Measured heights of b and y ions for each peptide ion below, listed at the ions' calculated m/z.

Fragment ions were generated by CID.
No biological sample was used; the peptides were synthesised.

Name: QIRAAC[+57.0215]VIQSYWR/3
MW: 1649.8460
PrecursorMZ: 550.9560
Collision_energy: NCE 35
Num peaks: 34
175.119 4 y1
181.103 1 y2++
235.148 1 b4++
242.150 4 b2
262.634 1 y3++
270.666 1 b5++
306.150 1 y4++
350.682 6 b6++
361.198 25 y2
370.180 15 y5++
398.251 2 b3
400.216 51 b7++
426.722 14 y6++
456.758 45 b8++
469.288 3 b4
476.256 3 y7++
520.787 28 b9++
524.262 26 y3
556.271 2 y8++
564.303 16 b10++
611.294 50 y4
627.308 1 y10++
645.835 6 b11++
700.356 7 b6
705.359 8 y11++
739.352 100 y5
799.424 35 b7
852.436 15 y6
912.508 10 b8
951.505 2 y7
1040.567 1 b9
1111.535 1 y8
1127.599 1 b10
1290.662 1 b11

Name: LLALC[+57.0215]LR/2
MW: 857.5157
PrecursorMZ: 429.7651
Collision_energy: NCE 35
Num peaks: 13
175.119 1 y1
227.175 33 b2
288.203 2 y2
298.213 10 b3
316.681 4 y5++
373.223 2 y6++
411.297 5 b4
448.234 13 y3
561.318 14 y4
571.327 1 b5
632.355 100 y5
684.411 2 b6
745.439 3 y6

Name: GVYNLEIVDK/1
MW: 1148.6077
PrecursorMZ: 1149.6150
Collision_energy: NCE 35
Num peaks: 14
320.160 1 b3
361.208 11 y3
434.203 7 b4
474.292 82 y4
547.287 47 b5
603.335 49 y5
676.330 55 b6
716.419 38 y6
789.414 100 b7
830.462 42 y7
888.483 81 b8
993.525 68 y8
1003.509 35 b9
1092.594 2 y9

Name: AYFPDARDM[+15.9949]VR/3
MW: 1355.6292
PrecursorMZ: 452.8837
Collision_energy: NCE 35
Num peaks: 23
175.119 1 y1
211.115 1 y3++
235.108 11 b2
274.187 1 y2
382.176 17 b3
382.198 17 y6++
411.201 1 b7++
421.223 1 y3
439.711 1 y7++
468.714 1 b8++
479.229 1 b4
488.237 37 y8++
536.250 1 y4
542.232 1 b9++
561.772 100 y9++
591.766 1 b10++
594.256 2 b5
643.303 3 y10++
665.293 1 b6
692.351 1 y5
763.388 1 y6
821.394 1 b7
878.415 1 y7

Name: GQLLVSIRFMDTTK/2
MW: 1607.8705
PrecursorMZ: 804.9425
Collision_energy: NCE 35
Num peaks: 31
248.160 4 y2
299.171 12 b3
349.208 39 y3
412.255 12 b4
434.274 2 b8++
464.235 15 y4
506.268 3 y8++
511.324 11 b5
549.784 15 y9++
573.329 1 b10++
595.276 9 y5
598.356 13 b6
599.318 12 y10++
655.860 36 y11++
681.366 12 b12++
711.440 6 b7
712.403 27 y12++
742.344 19 y6
776.432 69 y13++
867.541 13 b8
898.445 16 y7
1011.529 13 y8
1014.609 8 b9
1098.561 65 y9
1145.650 17 b10
1197.630 40 y10
1260.677 100 b11
1310.714 12 y11
1361.725 13 b12
1423.798 6 y12
1462.772 14 b13

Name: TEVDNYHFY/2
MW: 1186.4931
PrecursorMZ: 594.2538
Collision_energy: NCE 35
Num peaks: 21
182.081 2 y1
231.098 47 b2
329.150 6 y2
330.166 11 b3
372.161 1 y5++
429.674 1 y6++
430.183 1 b7++
445.193 5 b4
466.208 11 y3
479.209 7 y7++
503.717 12 b8++
543.730 1 y8++
559.236 3 b5
629.272 9 y4
722.299 2 b6
743.315 11 y5
858.342 41 y6
859.358 20 b7
957.410 100 y7
1006.427 4 b8
1086.453 1 y8

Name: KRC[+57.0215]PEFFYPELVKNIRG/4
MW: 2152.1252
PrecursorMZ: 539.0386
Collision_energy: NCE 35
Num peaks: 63
173.116 1 y3++
181.434 1 b4+++
196.459 1 y5+++
223.121 1 b3++
224.448 1 b5+++
230.137 1 y4++
232.140 2 y2
267.176 6 y7+++
271.647 2 b4++
273.471 1 b6+++
294.185 13 y5++
310.191 1 y8+++
322.494 5 b7+++
336.168 15 b5++
342.542 4 y9+++
343.719 11 y6++
345.224 10 y3
376.848 1 b8+++
396.896 6 y10+++
400.261 46 y7++
409.703 24 b6++
445.234 4 b3
445.919 2 y11+++
452.213 4 b10+++
459.267 59 y4
464.782 6 y8++
483.237 17 b7++
494.942 10 y12+++
513.309 82 y9++
542.287 2 b4
564.768 22 b8++
565.629 21 b13+++
570.307 11 y14+++
587.362 70 y5
594.840 93 y10++
603.643 4 b14+++
613.295 9 b9++
623.650 6 y15+++
641.338 2 b15+++
668.375 100 y11++
671.329 12 b5
675.684 25 y16+++
677.816 96 b10++
686.431 30 y6
693.372 8 b16+++
734.358 56 b11++
741.909 92 y12++
783.892 32 b12++
799.515 12 y7
806.430 4 y13++
818.398 5 b6
847.940 1 b13++
854.956 2 y14++
928.557 3 y8
961.503 1 b15++
965.466 3 b7
1025.610 11 y9
1039.554 1 b16++
1128.530 5 b8
1188.674 1 y10
1335.742 1 y11
1354.625 1 b10
1467.709 1 b11

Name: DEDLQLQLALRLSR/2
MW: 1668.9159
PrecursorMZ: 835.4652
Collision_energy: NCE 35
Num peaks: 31
245.077 1 b2
262.151 1 y2
360.104 5 b3
375.235 2 y3
473.188 2 b4
531.336 1 y4
535.346 3 y9++
599.375 3 y10++
601.246 2 b5
644.420 1 y5
648.351 2 b11++
655.917 100 y11++
704.893 4 b12++
713.430 17 y12++
714.330 10 b6
715.457 3 y6
748.409 1 b13++
777.952 83 y13++
828.541 1 y7
842.389 1 b7
955.473 2 b8
956.600 2 y8
1026.510 2 b9
1069.684 1 y9
1139.594 1 b10
1197.743 1 y10
1295.695 2 b11
1310.827 1 y11
1408.779 3 b12
1425.854 1 y12
1495.812 4 b13

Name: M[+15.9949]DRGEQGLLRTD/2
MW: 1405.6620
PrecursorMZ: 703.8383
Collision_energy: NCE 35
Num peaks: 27
235.092 7 y2
263.070 5 b2
367.150 1 b6++
391.194 4 y3
419.171 2 b3
452.203 1 b8++
466.246 1 y8++
476.192 3 b4
504.278 13 y4
508.745 1 b9++
572.807 100 y10++
586.796 18 b10++
605.235 20 b5
617.362 2 y5
630.321 4 y11++
637.320 16 b11++
674.383 8 y6
733.293 2 b6
790.315 1 b7
802.442 12 y7
903.399 5 b8
931.484 1 y8
988.506 11 y9
1016.483 5 b9
1144.607 1 y10
1172.584 1 b10
1273.632 1 b11

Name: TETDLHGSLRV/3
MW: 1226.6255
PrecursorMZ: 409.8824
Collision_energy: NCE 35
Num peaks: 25
118.086 1 y1
194.139 1 y3++
231.098 14 b2
266.166 1 y5++
274.187 1 y2
332.145 1 b3
334.696 3 y6++
349.161 2 b6++
377.672 1 b7++
387.271 2 y3
391.238 25 y7++
421.188 1 b8++
447.172 4 b4
448.751 2 y8++
474.303 1 y4
477.730 1 b9++
499.275 100 y9++
531.325 5 y5
555.781 2 b10++
560.256 1 b5
563.796 7 y10++
668.384 1 y6
697.315 1 b6
781.468 1 y7
896.495 1 y8

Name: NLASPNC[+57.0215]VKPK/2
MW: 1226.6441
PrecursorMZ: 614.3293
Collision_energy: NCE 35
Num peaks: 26
228.134 33 b2
244.166 19 y2
299.171 26 b3
316.183 1 y5++
372.261 11 y3
373.205 4 y6++
386.203 12 b4
421.731 20 y7++
465.247 20 y8++
471.329 6 y4
483.256 6 b5
492.750 19 b9++
500.766 48 y9++
541.277 3 b10++
557.308 19 y10++
597.299 24 b6
631.360 4 y5
745.403 6 y6
757.330 3 b7
842.455 100 y7
856.398 9 b8
929.487 91 y8
984.493 20 b9
1000.524 71 y9
1081.546 2 b10
1113.609 1 y10

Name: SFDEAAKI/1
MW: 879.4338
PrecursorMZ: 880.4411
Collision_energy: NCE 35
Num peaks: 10
260.197 13 y2
331.234 23 y3
350.135 22 b3
402.271 11 y4
479.177 12 b4
531.314 21 y5
550.214 25 b5
621.251 100 b6
646.341 17 y6
749.346 40 b7

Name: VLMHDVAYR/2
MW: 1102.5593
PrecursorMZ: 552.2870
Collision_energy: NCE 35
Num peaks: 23
175.119 4 y1
213.160 10 b2
241.133 2 b4++
298.647 1 b5++
312.161 1 y5++
338.182 5 y2
344.200 1 b3
348.181 1 b6++
380.690 52 y6++
409.219 10 y3
446.211 100 y7++
465.231 3 b8++
481.259 10 b4
502.753 24 y8++
508.288 22 y4
596.286 10 b5
623.315 43 y5
695.354 6 b6
760.374 49 y6
766.392 5 b7
891.414 36 y7
929.455 5 b8
1004.498 1 y8

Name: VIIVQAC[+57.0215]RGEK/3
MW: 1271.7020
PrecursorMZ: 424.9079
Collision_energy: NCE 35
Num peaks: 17
147.113 1 y1
213.160 23 b2
245.143 1 y4++
276.155 1 y2
326.244 2 b3
333.177 1 y3
360.677 1 y6++
474.240 12 y8++
489.278 1 y4
530.782 100 y9++
553.371 1 b5
563.805 1 b10++
587.324 9 y10++
624.408 1 b6
649.309 1 y5
720.346 1 y6
940.540 1 b8